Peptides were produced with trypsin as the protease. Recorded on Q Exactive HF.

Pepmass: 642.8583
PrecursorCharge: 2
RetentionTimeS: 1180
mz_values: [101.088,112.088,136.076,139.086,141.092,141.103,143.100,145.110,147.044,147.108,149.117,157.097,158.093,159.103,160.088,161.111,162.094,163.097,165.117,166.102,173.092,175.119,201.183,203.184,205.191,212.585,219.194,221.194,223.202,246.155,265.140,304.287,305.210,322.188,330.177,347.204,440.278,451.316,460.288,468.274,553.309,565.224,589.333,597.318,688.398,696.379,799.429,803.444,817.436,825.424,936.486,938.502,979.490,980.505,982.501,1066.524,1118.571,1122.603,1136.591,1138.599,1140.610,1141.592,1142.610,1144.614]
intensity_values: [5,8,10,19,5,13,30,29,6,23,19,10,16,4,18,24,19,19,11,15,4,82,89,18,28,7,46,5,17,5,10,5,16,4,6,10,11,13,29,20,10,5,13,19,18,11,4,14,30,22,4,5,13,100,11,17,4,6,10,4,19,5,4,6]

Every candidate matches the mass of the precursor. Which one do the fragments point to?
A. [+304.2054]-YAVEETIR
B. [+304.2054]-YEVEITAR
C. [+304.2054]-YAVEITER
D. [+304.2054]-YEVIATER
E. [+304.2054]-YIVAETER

B, peptide [+304.2054]-YEVEITAR.

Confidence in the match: 0.99
Matched peaks: y1 175.119, y7 817.436, y4 460.288, b4 825.424, b1 468.274, b2 597.318, y6 688.398, intact tag 305.210, y1-NH3 158.093, y5 589.333, a1 440.278, b3 696.379, y3 347.204, imm. Y 136.076, imm. R-NH3 112.088, y3-NH3 330.177, b5 938.502, y2 246.155, y7-H2O 799.429